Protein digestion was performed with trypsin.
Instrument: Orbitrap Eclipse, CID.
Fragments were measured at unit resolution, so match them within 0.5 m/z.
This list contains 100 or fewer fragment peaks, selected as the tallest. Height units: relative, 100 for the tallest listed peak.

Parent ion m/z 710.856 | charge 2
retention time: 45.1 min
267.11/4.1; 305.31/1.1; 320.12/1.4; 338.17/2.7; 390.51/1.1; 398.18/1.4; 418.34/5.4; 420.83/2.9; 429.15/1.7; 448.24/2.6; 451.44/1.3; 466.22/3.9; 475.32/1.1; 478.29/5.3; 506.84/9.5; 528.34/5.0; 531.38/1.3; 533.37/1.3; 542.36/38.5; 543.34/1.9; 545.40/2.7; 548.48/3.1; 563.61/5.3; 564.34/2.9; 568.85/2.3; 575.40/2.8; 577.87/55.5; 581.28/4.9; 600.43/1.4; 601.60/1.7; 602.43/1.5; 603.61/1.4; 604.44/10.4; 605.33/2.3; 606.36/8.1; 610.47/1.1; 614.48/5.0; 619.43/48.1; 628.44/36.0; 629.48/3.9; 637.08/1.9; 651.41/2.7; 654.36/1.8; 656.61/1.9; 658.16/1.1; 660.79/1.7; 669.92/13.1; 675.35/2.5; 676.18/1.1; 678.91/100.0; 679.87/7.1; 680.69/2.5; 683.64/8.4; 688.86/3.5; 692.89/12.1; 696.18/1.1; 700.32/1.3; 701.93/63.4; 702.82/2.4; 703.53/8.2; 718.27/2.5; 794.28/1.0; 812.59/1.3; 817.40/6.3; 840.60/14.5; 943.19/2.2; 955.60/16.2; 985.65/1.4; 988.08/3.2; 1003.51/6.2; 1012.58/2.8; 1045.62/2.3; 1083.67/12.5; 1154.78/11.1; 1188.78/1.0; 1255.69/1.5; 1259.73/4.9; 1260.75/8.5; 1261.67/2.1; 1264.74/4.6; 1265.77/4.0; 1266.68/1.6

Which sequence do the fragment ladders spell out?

Neutral precursor mass: 1419.697 Da, from m/z 710.856 at charge 2+.

y ions: C-terminus first, starting mass water plus a proton (19.018):
y2 267.11: +248.09 = maybe F + T, or M(+15.99) + T; order not shown
y3 338.17: +71.06 = A
y ion 466.22: +128.05 = maybe Q, or A + G; order not shown
y ion 581.28: +115.06 = D
y ion 718.27: +136.99 = H
y ion 817.40: +99.13 = V
y ion 1003.51: +186.11 = maybe W, or A + D, or E + G, or S + V; order not shown
Difference between MH+ and the last y ion: 417.19 = L/I with the terminal +304.21

b ions: N-terminus first, starting mass one proton (1.007):
b1 418.34: +417.33 = L/I with the terminal +304.21
b ion 604.44: +186.10 = maybe W, or A + D, or E + G, or S + V; order not shown
b ion 703.53: +99.09 = V
b ion 840.60: +137.07 = H
b ion 955.60: +115.00 = D
b ion 1012.58: +56.98 = G
b ion 1083.67: +71.09 = A
b ion 1154.78: +71.11 = A
From the final b ion to the full peptide (MH+, water subtracted): 247.91 = maybe F + T, or M(+15.99) + T; order not shown

Reading, N- to C-terminus: [TMTpro]-L[186.10 Da]VHDGAA[248.09 Da] (unresolved stretches are given as masses). L stands for leucine or isoleucine, which have the same mass.

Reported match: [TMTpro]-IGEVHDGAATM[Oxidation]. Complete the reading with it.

Gap 186.10 -> GE (186.064)
Gap 248.09 -> TM[Oxidation] (248.083)
Its calculated mass is 1419.699 Da, and the precursor gives 1419.697.

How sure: 99%
Assignments:
y2+	267.11
y3+	338.17
y5+	466.22
y6+	581.28
y7+	718.27
y8+	817.40
y10+	1003.51
b1+	418.34
b3+	604.44
b4+	703.53
b5+	840.60
b6+	955.60
b7+	1012.58
b7++	506.84
b8+	1083.67
b8++	542.36
b9+	1154.78
b9++	577.87
b10++	628.44
y5-H2O+	448.24
b10-H2O++	619.43
p-H2O++	701.93
b3+ M+1	605.33